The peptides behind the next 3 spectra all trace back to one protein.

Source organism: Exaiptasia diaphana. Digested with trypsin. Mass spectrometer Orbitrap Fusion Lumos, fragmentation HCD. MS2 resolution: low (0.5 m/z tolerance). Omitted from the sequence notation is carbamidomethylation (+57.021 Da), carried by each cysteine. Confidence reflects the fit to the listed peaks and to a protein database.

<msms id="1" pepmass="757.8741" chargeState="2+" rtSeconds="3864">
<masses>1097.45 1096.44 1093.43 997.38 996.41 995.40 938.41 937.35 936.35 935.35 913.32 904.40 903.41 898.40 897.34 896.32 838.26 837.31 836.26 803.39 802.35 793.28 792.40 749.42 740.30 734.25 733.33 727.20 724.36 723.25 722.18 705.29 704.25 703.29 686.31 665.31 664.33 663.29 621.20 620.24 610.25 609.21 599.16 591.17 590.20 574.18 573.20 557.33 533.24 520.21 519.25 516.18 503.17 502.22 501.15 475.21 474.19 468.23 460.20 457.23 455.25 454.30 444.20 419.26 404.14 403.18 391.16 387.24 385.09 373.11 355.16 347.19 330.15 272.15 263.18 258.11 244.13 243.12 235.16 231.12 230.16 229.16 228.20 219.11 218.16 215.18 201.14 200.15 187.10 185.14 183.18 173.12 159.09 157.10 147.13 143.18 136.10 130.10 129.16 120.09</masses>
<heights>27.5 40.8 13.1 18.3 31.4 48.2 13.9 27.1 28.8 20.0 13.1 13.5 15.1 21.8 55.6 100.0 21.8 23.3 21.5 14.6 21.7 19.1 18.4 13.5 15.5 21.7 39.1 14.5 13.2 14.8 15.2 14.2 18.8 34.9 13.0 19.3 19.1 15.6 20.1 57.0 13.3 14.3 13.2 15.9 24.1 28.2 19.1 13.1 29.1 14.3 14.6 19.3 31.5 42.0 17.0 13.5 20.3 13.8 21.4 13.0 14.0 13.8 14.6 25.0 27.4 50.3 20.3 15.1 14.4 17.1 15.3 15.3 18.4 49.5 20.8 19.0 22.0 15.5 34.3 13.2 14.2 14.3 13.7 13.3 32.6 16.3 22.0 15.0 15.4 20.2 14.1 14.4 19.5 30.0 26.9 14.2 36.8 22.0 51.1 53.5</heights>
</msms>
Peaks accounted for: 147.13 (y1 +K) | 218.16 (y2 +A) | 347.19 (y3 +E) | 533.24 (y5 +GE) | 620.24 (y6 +S) | 733.33 (y7 +I) | 896.32 (y8 +Y) | 995.40 (y9 +V) | 1096.44 (y10 +T) | 157.10 (b2 +VG) | 272.15 (b3 +D) | 419.26 (b4 +F) | 520.21 (b5 +T) | 200.15 (y2-H2O) | 201.14 (y2-NH3) | 330.15 (y3-NH3) | 516.18 (y5-NH3) | 502.22 (b5-H2O) | 244.13 (a3) | 391.16 (a4) | 129.16 (a2 or y1-H2O) | 120.09 (immonium F) | 136.10 (immonium Y) | 621.20 (y6 13C) | 734.25 (y7 13C) | 897.34 (y8 13C) | 996.41 (y9 13C) | 1097.45 (y10 13C)
Likeliest peptide: VGDFTVYISGEEAK, 99%

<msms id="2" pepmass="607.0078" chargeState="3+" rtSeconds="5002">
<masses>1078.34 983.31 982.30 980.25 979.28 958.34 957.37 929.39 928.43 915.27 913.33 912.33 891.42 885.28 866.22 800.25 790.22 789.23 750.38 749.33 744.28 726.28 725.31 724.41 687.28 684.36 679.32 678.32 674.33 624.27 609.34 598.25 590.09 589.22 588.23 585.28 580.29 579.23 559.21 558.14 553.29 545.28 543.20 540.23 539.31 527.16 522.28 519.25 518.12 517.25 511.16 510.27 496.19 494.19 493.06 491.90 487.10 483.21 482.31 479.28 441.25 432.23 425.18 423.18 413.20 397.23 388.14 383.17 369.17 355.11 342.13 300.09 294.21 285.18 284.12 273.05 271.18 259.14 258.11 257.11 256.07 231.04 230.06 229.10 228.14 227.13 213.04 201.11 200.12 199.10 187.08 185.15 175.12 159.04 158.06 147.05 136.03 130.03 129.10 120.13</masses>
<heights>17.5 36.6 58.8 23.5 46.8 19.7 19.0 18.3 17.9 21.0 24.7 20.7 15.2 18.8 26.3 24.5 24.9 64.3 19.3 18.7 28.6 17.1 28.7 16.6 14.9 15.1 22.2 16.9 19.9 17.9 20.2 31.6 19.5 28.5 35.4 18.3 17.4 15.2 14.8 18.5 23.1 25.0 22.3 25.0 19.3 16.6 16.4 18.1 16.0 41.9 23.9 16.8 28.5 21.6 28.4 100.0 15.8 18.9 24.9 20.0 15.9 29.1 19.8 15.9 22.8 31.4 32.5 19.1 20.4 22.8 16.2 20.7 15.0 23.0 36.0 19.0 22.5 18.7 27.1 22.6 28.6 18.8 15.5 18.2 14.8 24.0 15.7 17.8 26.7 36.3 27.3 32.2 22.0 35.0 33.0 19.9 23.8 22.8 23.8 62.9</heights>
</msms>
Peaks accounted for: 147.05 (y1 +K) | 294.21 (y2 +F) | 553.29 (y5 +TAS) | 624.27 (y6 +A) | 725.31 (y7 +T) | 885.28 (y8 +C) | 982.30 (y9 +P) | 491.90 (y9 2+) | 227.13 (b2 +IL) | 284.12 (b3 +G) | 397.23 (b4 +L) | 510.27 (b5 +I) | 609.34 (b6 +V) | 598.25 (b11 2+) | 684.36 (b13 2+ +AT) | 199.10 (a2) | 120.13 (immonium F) | 726.28 (y7 13C) | 983.31 (y9 13C)
Likeliest peptide: ILGLIVVEPCTATASFK, 99%

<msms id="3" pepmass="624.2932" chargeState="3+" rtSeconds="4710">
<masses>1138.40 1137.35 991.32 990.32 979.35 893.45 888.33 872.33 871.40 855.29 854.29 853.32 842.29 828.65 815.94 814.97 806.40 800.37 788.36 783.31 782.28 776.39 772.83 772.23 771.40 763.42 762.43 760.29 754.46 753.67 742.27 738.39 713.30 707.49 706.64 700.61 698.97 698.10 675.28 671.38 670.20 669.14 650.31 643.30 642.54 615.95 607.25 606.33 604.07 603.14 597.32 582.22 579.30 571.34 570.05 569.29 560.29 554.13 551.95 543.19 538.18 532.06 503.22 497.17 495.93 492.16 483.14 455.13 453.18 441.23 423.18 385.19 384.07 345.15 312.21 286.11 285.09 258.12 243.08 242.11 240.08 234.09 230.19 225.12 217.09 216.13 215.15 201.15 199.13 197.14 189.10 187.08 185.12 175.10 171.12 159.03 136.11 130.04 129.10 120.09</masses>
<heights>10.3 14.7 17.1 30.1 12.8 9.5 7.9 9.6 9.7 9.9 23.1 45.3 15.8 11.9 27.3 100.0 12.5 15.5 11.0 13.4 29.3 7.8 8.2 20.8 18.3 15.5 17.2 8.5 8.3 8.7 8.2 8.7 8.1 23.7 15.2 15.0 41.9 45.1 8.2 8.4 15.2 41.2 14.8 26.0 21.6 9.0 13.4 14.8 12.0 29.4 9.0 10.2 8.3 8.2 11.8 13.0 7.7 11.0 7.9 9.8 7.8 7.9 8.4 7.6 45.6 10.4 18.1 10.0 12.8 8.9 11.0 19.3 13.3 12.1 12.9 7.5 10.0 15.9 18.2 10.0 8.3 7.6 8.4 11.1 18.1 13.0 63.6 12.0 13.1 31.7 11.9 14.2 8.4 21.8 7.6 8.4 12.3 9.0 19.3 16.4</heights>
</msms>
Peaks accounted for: 175.10 (y1 +R) | 453.18 (y3 +YD) | 582.22 (y4 +E) | 669.14 (y5 +S) | 782.28 (y6 +L) | 853.32 (y7 +A) | 990.32 (y8 +H) | 495.93 (y8 2+) | 569.29 (y9 2+ +F) | 771.40 (y12 2+ +EQF) | 814.97 (y13 2+ +S) | 871.40 (y14 2+ +L) | 243.08 (b2 +EL) | 441.23 (b7 2+) | 560.29 (y9-H2O 2+) | 215.15 (a2) | 120.09 (immonium F) | 136.11 (immonium Y) | 670.20 (y5 13C) | 783.31 (y6 13C) | 854.29 (y7 13C) | 991.32 (y8 13C)
Likeliest peptide: ELSEQFFHALSEYDR, 99%

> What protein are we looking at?
N-myc downstream regulated (A0A913X1D2).

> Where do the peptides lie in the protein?
VGDFTVYISGEEAK (14-27), ILGLIVVEPCTATASFK (140-156), ELSEQFFHALSEYDR (258-272).

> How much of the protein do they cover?
46 of 334 residues covered (14%).